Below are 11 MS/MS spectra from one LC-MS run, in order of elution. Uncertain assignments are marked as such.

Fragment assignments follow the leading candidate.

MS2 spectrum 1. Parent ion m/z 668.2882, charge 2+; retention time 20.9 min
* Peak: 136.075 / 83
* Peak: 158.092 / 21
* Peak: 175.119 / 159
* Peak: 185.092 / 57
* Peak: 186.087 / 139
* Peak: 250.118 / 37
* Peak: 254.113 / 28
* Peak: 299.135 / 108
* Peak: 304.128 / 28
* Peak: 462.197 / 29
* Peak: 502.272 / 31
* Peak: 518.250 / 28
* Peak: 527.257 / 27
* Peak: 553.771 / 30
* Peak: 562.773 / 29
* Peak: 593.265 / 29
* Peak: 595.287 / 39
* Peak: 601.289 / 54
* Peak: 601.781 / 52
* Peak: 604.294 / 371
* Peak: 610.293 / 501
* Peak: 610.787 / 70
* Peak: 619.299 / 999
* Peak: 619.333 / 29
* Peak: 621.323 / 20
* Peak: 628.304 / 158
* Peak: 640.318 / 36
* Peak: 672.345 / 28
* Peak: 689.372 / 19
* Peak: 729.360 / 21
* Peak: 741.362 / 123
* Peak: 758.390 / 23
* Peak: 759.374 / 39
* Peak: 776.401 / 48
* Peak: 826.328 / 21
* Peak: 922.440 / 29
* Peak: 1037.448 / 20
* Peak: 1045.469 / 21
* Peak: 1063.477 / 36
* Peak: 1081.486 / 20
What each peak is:
ion	m/z
Y immonium	136.08
y1-NH3	158.09
y1	175.12
b2	185.09
internal AN	186.09
b3	299.14
b4	462.20
y4-NH3	502.27
y9-H3PO4++	527.26
y10-H3PO4++	562.77
precursor-H3PO4++	619.30
y6-H3PO4	689.37
y7-H3PO4	776.40
y8	1037.45
b10-H3PO4	1063.48
Assignment: (+42.01)-AANYSS(+79.97)TSTRR, 40%; or (+42.01)-AANYSST(+79.97)STRR, 25%; or (+42.01)-AANYS(+79.97)STSTRR, 25%

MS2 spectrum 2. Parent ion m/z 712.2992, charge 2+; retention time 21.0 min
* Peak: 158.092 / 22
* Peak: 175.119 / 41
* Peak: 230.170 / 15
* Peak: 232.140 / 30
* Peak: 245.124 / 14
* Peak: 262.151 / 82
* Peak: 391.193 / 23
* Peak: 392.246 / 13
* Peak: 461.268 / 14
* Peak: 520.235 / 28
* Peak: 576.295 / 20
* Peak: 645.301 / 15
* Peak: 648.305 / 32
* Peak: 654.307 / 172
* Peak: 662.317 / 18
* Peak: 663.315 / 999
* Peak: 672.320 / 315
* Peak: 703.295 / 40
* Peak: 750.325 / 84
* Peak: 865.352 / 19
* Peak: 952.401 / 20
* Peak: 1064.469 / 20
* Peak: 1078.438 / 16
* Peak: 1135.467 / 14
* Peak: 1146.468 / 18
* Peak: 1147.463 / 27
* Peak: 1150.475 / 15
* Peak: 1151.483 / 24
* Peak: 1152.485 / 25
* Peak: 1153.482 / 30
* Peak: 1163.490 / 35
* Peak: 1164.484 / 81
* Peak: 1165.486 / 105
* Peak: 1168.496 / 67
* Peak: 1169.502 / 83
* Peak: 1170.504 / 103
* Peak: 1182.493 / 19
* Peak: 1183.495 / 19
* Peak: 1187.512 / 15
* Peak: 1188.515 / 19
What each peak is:
ion	m/z
y1-NH3	158.09
y1	175.12
y2-NH3	245.12
y2	262.15
y3	391.19
b1	392.25
b2-H3PO4	461.27
y4	520.24
b3-H3PO4	576.30
precursor-H3PO4++	663.32
precursor-H2O++	703.30
y6	750.33
y7	865.35
b7-H3PO4	1064.47
Assignment: (+304.21)-SS(+79.97)DTEEESR, 85%; or (+304.21)-S(+79.97)SDTEEESR, 10%

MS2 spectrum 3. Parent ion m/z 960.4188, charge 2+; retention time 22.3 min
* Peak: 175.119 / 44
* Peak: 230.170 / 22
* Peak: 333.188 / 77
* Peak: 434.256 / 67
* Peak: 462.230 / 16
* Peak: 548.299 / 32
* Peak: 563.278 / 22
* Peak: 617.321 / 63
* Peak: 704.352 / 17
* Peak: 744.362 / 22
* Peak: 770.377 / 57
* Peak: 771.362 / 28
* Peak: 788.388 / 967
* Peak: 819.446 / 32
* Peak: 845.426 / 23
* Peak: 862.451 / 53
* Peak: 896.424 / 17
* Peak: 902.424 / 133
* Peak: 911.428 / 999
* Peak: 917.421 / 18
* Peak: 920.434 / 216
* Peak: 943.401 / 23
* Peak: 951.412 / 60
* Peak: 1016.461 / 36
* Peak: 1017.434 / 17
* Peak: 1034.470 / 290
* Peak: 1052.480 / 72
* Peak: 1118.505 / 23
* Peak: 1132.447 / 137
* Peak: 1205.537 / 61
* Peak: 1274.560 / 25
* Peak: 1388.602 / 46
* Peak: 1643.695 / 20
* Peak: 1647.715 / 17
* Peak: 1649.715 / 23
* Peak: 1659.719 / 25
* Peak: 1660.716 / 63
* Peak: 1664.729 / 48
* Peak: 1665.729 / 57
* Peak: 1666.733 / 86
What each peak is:
ion	m/z
y1	175.12
y3	333.19
b1	434.26
y4	462.23
b2	548.30
y5	563.28
b3-H3PO4	617.32
b4-H3PO4	704.35
y7-H2O	770.38
y7-NH3	771.36
y7	788.39
precursor-H3PO4++	911.43
precursor-H2O++	951.41
b7-H3PO4	1034.47
y10	1118.51
b7	1132.45
y11	1205.54
y12-H3PO4	1274.56
y13-H3PO4	1388.60
Assignment: (+304.21)-ENS(+79.97)SSQDPQTEGTR, 98%

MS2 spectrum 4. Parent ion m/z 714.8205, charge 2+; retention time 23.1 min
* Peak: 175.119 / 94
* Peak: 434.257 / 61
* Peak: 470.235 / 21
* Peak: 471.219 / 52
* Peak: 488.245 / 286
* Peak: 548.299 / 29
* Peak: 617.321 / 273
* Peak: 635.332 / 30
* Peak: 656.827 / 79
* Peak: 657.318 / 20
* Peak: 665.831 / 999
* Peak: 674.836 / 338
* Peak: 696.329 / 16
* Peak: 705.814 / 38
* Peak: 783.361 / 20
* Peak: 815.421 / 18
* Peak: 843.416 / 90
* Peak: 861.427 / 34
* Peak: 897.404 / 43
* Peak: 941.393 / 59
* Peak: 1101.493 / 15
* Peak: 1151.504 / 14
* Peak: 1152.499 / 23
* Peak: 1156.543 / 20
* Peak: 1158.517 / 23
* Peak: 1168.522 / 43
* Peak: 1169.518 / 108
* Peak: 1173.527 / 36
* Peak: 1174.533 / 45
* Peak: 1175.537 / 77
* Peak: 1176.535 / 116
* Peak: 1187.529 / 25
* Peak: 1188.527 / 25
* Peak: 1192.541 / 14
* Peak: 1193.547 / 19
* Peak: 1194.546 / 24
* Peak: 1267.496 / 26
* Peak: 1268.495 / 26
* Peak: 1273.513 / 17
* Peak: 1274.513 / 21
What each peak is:
ion	m/z
y1	175.12
b1	434.26
y4-H2O	470.24
y4-NH3	471.22
y4	488.25
b2	548.30
b3-H3PO4	617.32
precursor-H3PO4++	665.83
y6-H2O	696.33
precursor-H2O++	705.81
y7-H3PO4	783.36
b5-H3PO4	843.42
y8-H3PO4	897.40
b5	941.39
b8-H3PO4	1156.54
Assignment: (+304.21)-ENS(+79.97)PEPSER, 99%

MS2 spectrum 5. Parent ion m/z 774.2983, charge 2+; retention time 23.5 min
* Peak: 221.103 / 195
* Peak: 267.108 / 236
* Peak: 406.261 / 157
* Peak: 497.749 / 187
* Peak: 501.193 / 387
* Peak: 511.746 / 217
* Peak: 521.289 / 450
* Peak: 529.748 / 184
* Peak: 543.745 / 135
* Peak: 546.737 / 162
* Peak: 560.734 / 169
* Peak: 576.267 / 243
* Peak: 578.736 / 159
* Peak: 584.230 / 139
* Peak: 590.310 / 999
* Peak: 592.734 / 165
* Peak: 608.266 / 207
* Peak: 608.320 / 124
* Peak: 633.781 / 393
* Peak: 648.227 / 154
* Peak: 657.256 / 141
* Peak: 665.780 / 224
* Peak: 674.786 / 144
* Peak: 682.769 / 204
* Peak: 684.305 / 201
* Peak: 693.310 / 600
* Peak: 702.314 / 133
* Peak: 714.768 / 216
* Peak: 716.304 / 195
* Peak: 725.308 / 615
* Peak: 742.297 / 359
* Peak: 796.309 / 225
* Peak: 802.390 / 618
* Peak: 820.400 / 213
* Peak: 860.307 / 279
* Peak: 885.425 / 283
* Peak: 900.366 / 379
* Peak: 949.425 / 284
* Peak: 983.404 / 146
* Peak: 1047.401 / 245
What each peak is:
ion	m/z
internal HE	267.11
b1	406.26
y4	501.19
b2	521.29
b7-H3PO4++	543.75
y5-CH4SO	584.23
b3-H3PO4	590.31
b7++	592.73
b8-H3PO4++	608.27
y5	648.23
b8++	657.26
b9-H3PO4++	665.78
b9++	714.77
precursor-H3PO4++	725.31
precursor-CH4SO++	742.30
y7-CH4SO	796.31
b5-H3PO4	802.39
y7	860.31
b5	900.37
b6-H3PO4	949.43
b6-CH4SO	983.40
b6	1047.40
Assignment: (+304.21)-TDS(+79.97)PDM(+15.99)HEDT, 99%

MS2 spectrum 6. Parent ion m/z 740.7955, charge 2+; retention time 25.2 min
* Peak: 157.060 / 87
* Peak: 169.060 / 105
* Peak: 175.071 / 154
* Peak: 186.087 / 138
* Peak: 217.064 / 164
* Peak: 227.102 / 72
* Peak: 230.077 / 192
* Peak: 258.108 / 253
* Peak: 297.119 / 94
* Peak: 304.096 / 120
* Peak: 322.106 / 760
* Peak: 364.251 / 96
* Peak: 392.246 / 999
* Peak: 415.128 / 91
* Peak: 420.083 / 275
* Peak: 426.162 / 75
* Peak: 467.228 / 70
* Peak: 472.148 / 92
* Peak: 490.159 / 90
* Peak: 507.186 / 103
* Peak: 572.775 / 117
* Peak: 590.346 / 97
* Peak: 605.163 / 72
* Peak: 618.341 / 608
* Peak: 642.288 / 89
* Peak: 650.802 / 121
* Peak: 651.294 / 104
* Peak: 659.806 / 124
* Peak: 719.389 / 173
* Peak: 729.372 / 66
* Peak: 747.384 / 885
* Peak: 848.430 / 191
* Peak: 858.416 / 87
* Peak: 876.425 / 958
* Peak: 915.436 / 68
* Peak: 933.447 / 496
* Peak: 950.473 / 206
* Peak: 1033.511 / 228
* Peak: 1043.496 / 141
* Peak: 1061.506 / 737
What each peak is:
ion	m/z
y2-H3PO4	175.07
internal GQ	186.09
internal PE	227.10
y3-H3PO4	322.11
a1	364.25
b1	392.25
y3	420.08
y5-H3PO4	507.19
a3	590.35
y5	605.16
b3	618.34
a4	719.39
b4-H2O	729.37
b4	747.38
a5	848.43
b5-H2O	858.42
b5	876.43
b6-H2O	915.44
b6	933.45
a7	1033.51
b7-H2O	1043.50
b7	1061.51
Assignment: (+304.21)-SPEEEGQM(+15.99)S(+79.97)S, 65%; or (+304.21)-SPEEEGQM(+15.99)SS(+79.97), 30%

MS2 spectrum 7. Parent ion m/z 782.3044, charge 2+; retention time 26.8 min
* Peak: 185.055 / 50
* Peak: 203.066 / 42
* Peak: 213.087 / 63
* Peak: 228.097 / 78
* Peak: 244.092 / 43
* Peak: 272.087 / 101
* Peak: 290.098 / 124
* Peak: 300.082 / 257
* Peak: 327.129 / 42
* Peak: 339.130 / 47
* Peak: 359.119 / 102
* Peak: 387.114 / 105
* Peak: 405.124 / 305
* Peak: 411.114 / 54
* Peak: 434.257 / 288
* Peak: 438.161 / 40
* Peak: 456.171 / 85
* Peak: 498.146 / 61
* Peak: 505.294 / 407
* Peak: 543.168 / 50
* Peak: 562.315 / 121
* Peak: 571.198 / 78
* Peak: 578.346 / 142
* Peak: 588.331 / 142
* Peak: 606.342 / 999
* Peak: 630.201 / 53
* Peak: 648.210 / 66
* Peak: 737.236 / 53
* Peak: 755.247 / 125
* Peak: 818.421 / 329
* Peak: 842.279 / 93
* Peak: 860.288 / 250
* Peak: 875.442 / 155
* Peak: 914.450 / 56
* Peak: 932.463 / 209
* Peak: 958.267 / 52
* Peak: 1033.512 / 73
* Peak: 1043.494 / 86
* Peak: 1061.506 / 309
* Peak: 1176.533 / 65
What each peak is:
ion	m/z
y2-H3PO4	203.07
internal PD	213.09
internal GGE	244.09
y3-H3PO4	290.10
internal PDGG	327.13
internal DGGE	359.12
y4-H3PO4	405.12
b1	434.26
internal PDGGE	456.17
b2	505.29
internal PDGGED	571.20
a3	578.35
b3-H2O	588.33
b3	606.34
y7-H3PO4	648.21
b5	818.42
y9-H3PO4	860.29
b6	875.44
b7-H2O	914.45
b7	932.46
y9	958.27
a8	1033.51
b8-H2O	1043.49
b8	1061.51
b9	1176.53
Assignment: (+304.21)-EATPDGGEDSDS(+79.97), 75%; or (+304.21)-EATPDGGEDS(+79.97)DS, 20%

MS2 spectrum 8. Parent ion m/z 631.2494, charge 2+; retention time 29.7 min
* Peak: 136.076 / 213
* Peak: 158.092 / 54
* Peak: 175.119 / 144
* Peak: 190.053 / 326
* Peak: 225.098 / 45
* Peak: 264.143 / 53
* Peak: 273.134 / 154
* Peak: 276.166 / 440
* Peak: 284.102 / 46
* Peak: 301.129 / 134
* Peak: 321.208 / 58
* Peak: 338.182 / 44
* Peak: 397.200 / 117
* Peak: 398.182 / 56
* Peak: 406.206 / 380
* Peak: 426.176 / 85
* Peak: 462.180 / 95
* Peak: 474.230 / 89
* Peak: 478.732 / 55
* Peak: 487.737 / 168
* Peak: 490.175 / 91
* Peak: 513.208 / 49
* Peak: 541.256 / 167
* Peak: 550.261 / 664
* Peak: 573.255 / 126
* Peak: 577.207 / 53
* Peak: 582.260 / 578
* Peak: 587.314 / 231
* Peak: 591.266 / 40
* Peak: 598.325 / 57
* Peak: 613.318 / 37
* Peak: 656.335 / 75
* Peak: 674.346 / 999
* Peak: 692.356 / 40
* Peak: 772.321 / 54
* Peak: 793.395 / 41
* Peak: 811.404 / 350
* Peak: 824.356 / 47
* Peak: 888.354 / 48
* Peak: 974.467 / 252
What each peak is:
ion	m/z
Y immonium	136.08
y1-NH3	158.09
y1	175.12
b1	190.05
internal HS	225.10
internal YH-CO	273.13
y2	276.17
internal YH	301.13
internal HSL	338.18
y7-H3PO4++	406.21
b3-CH4SO	426.18
a3	462.18
y4-H3PO4	474.23
y8-H3PO4++	487.74
b3	490.18
b4-CH4SO	513.21
b4	577.21
precursor-H3PO4++	582.26
y5-H3PO4	587.31
y6-H3PO4	674.35
y6	772.32
y7-H3PO4	811.40
b7-H3PO4	888.35
y8-H3PO4	974.47
Assignment: (+42.01)-M(+15.99)YHSLS(+79.97)ETR, 98%

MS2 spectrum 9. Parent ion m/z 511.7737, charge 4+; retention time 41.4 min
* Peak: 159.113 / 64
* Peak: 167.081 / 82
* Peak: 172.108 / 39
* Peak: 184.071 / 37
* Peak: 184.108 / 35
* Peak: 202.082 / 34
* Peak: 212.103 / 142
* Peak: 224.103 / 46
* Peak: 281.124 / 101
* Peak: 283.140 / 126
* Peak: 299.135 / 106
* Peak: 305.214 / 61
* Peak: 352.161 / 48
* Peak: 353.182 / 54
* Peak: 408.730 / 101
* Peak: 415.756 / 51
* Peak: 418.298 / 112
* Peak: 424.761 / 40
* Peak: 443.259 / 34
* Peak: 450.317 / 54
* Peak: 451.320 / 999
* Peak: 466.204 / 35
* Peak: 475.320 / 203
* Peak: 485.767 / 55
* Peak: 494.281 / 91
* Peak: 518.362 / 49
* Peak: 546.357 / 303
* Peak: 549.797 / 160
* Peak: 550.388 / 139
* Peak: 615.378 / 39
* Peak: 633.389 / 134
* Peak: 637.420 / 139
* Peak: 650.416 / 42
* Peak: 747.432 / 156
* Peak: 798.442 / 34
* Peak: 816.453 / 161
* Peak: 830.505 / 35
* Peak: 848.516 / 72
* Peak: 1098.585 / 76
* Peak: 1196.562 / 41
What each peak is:
ion	m/z
internal SN-H2O	184.07
internal PN-CO	184.11
internal SN	202.08
internal PN	212.10
internal PNS-H2O	281.12
internal PGQ	283.14
internal PNS	299.14
cleaved tag	305.21
y5-H2O++	415.76
b1	418.30
y5++	424.76
y1	451.32
b2	475.32
a3	518.36
b3	546.36
y2	550.39
b4-H2O	615.38
b4	633.39
y3	637.42
b5	747.43
b6-H3PO4	816.45
y5-H2O	830.51
y5	848.52
b9-H3PO4	1098.59
b9	1196.56
Assignment: (+304.21)-LGASNS(+79.97)PGQPNSVK(+304.21), 99%

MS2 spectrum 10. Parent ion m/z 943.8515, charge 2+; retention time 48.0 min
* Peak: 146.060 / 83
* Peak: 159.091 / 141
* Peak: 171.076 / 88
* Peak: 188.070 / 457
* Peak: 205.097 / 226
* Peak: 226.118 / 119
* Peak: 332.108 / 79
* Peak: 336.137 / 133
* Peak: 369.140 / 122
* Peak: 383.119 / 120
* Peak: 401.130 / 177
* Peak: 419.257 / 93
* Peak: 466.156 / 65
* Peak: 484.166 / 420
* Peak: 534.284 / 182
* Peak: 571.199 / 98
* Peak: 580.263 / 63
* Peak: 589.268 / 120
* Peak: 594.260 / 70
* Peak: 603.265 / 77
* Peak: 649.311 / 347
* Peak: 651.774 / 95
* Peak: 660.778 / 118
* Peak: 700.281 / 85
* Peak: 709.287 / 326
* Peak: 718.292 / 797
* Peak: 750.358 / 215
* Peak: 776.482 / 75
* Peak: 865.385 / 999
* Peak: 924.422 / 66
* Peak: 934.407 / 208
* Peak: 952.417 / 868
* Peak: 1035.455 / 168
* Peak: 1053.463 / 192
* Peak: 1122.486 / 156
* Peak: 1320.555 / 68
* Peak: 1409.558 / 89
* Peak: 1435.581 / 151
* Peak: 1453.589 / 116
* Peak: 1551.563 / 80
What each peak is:
ion	m/z
W immonium	159.09
y1	205.10
internal DDT	332.11
y2	336.14
b1	419.26
b2	534.28
b3	649.31
b4	750.36
b5	865.39
a6	924.42
b6-H2O	934.41
b6	952.42
b7-H2O	1035.46
b7	1053.46
b8-H3PO4	1122.49
b11-H3PO4	1453.59
b11	1551.56
Assignment: (+304.21)-NDDTDSTS(+79.97)TDDMW, 70%; or (+304.21)-NDDTDSTST(+79.97)DDMW, 25%

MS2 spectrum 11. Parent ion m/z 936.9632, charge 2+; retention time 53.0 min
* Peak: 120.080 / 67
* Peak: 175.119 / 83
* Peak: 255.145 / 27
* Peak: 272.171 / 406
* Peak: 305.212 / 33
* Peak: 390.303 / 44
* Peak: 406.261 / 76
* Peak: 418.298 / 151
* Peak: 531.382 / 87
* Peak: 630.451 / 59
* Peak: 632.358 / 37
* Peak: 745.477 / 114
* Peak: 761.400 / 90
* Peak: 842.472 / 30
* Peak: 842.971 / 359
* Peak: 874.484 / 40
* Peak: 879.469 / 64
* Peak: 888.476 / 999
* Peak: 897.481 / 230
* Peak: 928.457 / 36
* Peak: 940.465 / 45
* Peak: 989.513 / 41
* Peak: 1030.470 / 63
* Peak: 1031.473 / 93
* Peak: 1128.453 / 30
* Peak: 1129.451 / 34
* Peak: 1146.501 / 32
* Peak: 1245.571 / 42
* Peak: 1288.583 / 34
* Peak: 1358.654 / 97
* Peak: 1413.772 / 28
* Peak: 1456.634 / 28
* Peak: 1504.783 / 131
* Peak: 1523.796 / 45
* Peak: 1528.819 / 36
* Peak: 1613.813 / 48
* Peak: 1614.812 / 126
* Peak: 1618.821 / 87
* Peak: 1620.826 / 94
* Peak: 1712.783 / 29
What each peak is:
ion	m/z
y1	175.12
y2-NH3	255.15
y2	272.17
cleaved tag	305.21
a1	390.30
b1	418.30
b2	531.38
b3	630.45
b4	745.48
precursor-NH3++	928.46
y10-H3PO4	1030.47
y10	1128.45
y10 13C	1129.45
Assignment: (+304.21)-LLVDSQGLSGC(+57.02)S(+79.97)PR, 75%; or (+304.21)-LLVDS(+79.97)QGLSGC(+57.02)SPR, 10%

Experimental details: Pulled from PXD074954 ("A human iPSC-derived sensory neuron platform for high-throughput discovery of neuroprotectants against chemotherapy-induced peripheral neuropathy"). This sample is of Homo sapiens origin. Experimental condition: run type: fraction series; extract: Fe-NTA phosphopeptide enrichment; fraction: 5. Proteolysis: trypsin. Precursors were fragmented using HCD; instrument: Orbitrap Ascend.